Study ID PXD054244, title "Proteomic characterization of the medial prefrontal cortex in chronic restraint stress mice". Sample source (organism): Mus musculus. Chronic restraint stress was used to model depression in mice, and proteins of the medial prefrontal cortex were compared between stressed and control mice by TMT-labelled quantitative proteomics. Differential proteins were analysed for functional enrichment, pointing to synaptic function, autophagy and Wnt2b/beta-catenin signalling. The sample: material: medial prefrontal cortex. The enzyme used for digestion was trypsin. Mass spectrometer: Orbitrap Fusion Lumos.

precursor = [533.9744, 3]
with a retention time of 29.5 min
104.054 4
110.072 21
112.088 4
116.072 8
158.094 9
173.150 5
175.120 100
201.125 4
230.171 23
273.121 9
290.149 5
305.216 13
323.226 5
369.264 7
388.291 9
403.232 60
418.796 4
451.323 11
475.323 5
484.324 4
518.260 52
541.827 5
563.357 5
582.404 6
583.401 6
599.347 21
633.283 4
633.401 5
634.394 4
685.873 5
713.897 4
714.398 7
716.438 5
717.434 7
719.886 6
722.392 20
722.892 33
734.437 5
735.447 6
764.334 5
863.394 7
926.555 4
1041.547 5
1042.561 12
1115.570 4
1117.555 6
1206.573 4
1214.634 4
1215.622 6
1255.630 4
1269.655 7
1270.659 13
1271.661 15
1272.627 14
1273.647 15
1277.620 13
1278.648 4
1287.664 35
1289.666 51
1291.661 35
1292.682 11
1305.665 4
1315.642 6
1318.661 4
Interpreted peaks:
  104.054 immonium M
  112.088 immonium R-NH3
  158.094 y(1)-NH3+
  175.120 y(1)+
  273.121 y(2)-NH3+
  290.149 y(2)+
  305.216 cleaved tag
  369.264 b(1)++
  403.232 y(3)+
  418.796 b(2)++
  484.324 b(3)++
  518.260 y(4)+
  541.827 b(4)++
  599.347 b(5)++
  633.283 y(5)+
  764.334 y(6)+
  863.394 y(7)+
Proposed sequence: (tmtpro)-K(tmtpro)VMDDLDR
How sure: 0.99
Modified residues: a TMTpro tag on the N-terminus and a TMTpro tag on K1
Formula: C56[13C]14H120N14[15N]4O21S
Theoretical neutral mass: 1598.8947 Da
Precursor error: +4.2 ppm
Explained intensity: 39%
Taxon: Mus musculus
Stretches of unproven order: none